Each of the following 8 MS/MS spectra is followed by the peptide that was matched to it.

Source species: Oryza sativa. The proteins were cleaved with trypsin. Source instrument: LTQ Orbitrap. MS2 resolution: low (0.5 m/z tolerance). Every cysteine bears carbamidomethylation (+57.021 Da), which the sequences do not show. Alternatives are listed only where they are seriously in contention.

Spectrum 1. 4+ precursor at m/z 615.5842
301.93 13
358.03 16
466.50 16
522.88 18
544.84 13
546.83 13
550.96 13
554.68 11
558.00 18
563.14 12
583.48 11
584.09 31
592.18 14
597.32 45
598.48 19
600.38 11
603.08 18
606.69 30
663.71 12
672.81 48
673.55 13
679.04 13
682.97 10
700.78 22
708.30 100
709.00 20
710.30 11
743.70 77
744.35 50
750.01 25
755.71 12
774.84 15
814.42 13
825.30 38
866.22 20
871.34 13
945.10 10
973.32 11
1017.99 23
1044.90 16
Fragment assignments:
ion	m/z
y12++	672.81
y14++	743.70
y15++	825.30
y16+++	584.09
y22+++	750.01
y9++ or b11++	522.88
y13++ or b15++	708.30
y20++ or b20++	1017.99
Candidate: LVVLGGTAVYAAVNSLYNVEGGHR, 90%
Order not fixed by the main ion series: L1-V2, V3-A8, V13-R24

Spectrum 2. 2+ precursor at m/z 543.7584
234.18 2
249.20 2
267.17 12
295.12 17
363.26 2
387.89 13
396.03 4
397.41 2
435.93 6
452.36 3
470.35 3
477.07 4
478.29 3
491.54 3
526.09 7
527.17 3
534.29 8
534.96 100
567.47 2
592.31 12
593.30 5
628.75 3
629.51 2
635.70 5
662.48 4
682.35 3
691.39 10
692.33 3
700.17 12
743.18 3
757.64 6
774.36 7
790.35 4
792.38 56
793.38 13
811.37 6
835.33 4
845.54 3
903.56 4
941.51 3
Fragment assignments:
ion	m/z
y2	234.18
y3	363.26
y6	691.39
y7	792.38
y8++	470.35
b2	295.12
y7-H2O	774.36
y7-H2O++	387.89
b7-H2O	835.33
a2	267.17
y5 or b5-NH3	592.31
precursor-H2O++	534.96
y6 iso1	692.33
y7 iso1	793.38
Candidate: FFTVNDESK, 99%
Order not fixed by the main ion series: V4-D6, S8-K9

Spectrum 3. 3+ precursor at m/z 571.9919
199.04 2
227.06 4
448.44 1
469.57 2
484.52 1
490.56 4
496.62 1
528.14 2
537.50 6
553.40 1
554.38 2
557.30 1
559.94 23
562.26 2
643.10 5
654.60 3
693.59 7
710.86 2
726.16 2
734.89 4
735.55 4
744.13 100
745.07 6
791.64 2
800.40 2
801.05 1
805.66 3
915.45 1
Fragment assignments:
ion	m/z
y6	559.94
y15++	744.13
b2	227.06
b7	800.40
b15++	734.89
a2	199.04
Candidate: LLTRDSNGALISGVAAR, 90%
Order not fixed by the main ion series: T3-N7, G8-I11, S12-A15, A16-R17

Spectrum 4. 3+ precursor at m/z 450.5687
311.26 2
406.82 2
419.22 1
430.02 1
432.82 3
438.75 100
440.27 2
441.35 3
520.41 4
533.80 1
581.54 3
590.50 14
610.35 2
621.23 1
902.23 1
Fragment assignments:
ion	m/z
y5	520.41
y6	621.23
y11++	590.50
y11-H2O++	581.54
Candidate: GILKDDSTTNSAK, 90%
Order not fixed by the main ion series: G1-I2, L3-S7, T9-K13

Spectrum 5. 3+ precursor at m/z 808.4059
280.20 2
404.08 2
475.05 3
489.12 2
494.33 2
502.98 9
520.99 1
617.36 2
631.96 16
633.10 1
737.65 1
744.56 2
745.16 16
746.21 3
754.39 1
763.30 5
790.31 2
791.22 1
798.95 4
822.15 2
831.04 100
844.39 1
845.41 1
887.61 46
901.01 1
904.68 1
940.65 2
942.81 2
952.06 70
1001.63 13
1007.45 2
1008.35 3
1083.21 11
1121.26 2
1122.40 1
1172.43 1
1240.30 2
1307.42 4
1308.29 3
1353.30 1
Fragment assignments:
ion	m/z
y5	617.36
y15++	831.04
y16++	887.61
y17++	952.06
y18++	1001.63
y19++	1083.21
b6	763.30
b3-H2O	404.08
b4-H2O	502.98
b6-H2O	745.16
b6-H2O iso1	746.21
Candidate: EEYVEIPSDIGITFNVKPNMK, 90%
Order not fixed by the main ion series: P7-V16, K17-K21

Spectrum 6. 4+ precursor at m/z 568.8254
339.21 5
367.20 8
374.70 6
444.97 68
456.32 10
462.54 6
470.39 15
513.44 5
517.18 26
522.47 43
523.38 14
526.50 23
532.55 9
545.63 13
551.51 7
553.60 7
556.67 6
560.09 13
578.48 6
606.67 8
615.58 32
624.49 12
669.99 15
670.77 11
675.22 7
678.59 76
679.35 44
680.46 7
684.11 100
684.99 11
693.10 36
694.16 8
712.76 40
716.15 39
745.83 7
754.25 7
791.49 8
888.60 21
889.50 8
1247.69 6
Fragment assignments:
ion	m/z
y4	522.47
y6	678.59
y7	791.49
y8	888.60
y8++	444.97
y9++	513.44
y12++	669.99
y14++	754.25
y20+++	712.76
b12	1247.69
b12++	624.49
b13++	693.10
b13+++	462.54
b15+++	532.55
b16+++	551.51
b12-H2O++	615.58
b13-H2O++	684.11
b16-H2O+++	545.63
y4 iso1	523.38
y8 iso1	889.50
Candidate: HTAVSNRPALTVHPIGVPHLR, 99%
Order not fixed by the main ion series: T2-R7, P8-A9, L10-V12, P18-R21

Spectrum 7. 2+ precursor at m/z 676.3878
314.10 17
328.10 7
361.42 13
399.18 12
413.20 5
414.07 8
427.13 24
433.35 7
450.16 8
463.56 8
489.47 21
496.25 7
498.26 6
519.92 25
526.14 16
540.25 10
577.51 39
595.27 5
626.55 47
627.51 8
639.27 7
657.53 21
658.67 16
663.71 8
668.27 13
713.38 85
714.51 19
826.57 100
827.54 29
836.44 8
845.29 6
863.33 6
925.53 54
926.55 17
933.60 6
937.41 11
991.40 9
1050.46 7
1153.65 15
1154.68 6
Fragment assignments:
ion	m/z
y3	361.42
y4	489.47
y5	626.55
y6	713.38
y7	826.57
y7++	414.07
y8	925.53
y8++	463.56
y9++	519.92
y10	1153.65
y10++	577.51
b3	314.10
b4	427.13
b5	526.14
b6	639.27
b8	863.33
b9	991.40
b9++	496.25
a4	399.18
a5	498.26
a10	1050.46
precursor-NH3++	668.27
y5 iso1	627.51
y6 iso1	714.51
y7 iso1	827.54
y8 iso1	926.55
y10 iso1	1154.68
Candidate: VVDIVLSHQSVR, 99%
Order not fixed by the main ion series: S10-R12

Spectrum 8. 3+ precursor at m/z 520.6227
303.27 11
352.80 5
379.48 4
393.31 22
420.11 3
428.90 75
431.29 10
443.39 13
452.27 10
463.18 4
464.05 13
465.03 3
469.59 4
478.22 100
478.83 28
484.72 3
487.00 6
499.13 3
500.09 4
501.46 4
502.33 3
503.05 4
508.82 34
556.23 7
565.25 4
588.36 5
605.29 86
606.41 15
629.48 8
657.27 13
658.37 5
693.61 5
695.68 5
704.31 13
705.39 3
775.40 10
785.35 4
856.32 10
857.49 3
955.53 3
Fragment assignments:
ion	m/z
y3	431.29
y5	605.29
y6	704.31
y6++	352.80
y7	775.40
y8++	452.27
y12+++	464.05
b6	657.27
b7	785.35
b7++	393.31
b8	856.32
b8++	428.90
b9	955.53
b9++	478.22
b11++	565.25
b13++	693.61
y5-NH3	588.36
y8-H2O++	443.39
y2 or y5++	303.27
y5 iso1	606.41
b6 iso1	658.37
y6 iso1	705.39
b8 iso1	857.49
Candidate: AVHHLVQAVSSQQR, 99%
Order not fixed by the main ion series: A1-V2, H3-V6